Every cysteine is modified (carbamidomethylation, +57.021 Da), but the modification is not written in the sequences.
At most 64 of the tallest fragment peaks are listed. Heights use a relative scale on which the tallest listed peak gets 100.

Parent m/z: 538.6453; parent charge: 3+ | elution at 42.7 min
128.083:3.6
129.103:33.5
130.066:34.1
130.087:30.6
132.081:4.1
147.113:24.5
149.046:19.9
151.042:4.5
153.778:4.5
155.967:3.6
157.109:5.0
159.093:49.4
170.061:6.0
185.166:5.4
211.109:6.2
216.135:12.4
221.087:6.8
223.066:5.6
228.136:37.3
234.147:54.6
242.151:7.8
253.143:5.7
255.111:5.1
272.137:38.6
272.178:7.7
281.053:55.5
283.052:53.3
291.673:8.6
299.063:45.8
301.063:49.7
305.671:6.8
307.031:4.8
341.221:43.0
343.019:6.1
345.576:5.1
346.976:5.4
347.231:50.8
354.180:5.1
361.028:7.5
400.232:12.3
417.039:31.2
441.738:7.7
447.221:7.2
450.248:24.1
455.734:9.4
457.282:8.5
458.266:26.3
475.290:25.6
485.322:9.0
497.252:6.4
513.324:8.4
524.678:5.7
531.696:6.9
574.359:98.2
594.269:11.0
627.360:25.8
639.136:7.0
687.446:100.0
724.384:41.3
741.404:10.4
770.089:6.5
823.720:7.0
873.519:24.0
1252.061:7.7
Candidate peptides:
* RDKINNWIVQLSK - near certain, 99%
Modifications: none
Calculated monoisotopic mass: 1612.9049 Da
Mass error: +5.7 ppm
Bond coverage: 10 of 12
Measured neutral mass: 1612.914 Da
Order not fixed by the main ion series: R1-D2, I4-N5
Matched peaks:
y1	147.113
y2	234.147
y3	347.231
y4	475.290
y5	574.359
y6	687.446
y7	873.519
b2	272.137
b3	400.232
b5	627.360
b6	741.404
y1-H2O	129.103
y1-NH3	130.087
y2-H2O	216.135
y4-H2O	457.282
y4-NH3	458.266
b2-NH3	255.111
b5-NH3 2+	305.671
b6-NH3	724.384
b7-NH3 2+	455.734
internal IN	228.136
internal QL	242.151
internal IVQ	341.221
immonium W	159.093

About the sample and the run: Organism of origin: Homo sapiens. The enzyme used for digestion was trypsin. The fragments were produced by HCD.